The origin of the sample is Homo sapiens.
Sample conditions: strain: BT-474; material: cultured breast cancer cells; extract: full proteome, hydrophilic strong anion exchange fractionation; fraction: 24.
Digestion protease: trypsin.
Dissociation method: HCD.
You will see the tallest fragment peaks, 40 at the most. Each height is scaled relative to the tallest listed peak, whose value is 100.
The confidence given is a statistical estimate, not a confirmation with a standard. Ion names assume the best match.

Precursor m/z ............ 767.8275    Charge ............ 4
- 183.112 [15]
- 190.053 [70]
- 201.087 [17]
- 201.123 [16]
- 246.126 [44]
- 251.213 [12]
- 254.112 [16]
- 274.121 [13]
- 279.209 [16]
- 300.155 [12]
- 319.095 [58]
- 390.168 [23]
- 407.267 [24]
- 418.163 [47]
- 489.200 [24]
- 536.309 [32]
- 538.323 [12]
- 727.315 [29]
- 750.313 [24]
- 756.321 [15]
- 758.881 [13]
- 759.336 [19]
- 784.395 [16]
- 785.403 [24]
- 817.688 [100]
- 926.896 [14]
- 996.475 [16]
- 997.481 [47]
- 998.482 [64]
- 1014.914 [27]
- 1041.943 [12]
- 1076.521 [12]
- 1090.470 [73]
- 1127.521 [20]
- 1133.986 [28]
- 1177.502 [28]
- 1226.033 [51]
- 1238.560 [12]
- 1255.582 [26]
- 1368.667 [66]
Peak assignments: 926.896 [y15++] | 1041.943 [y17++] | 1090.470 [y18++] | 727.315 [y18+++] | 1133.986 [y19++] | 756.321 [y19+++] | 1177.502 [y20++] | 1226.033 [y21++] | 817.688 [y21+++] | 190.053 [b1] | 319.095 [b2] | 418.163 [b3] | 489.200 [b4] | 390.168 [a3] | 201.087 [AE internal] | 300.155 [EVA internal]
Candidate sequences:
* [+42.0106]-M[+15.9949]EVAEPSSPTEEEEEEEEHSAEPRPR | probable, 90%
Calculated monoisotopic mass: 3067.2836 Da
Precursor error: -0.9 ppm
Explained intensity: 51%
Protein: BRISC and BRCA1-A complex member 1 (BABAM1, Q9NWV8)
Position in protein: 1-26
Species: Homo sapiens
Observed mass: 3067.281 Da
Stretches of unproven order: T10-E11, E12-R26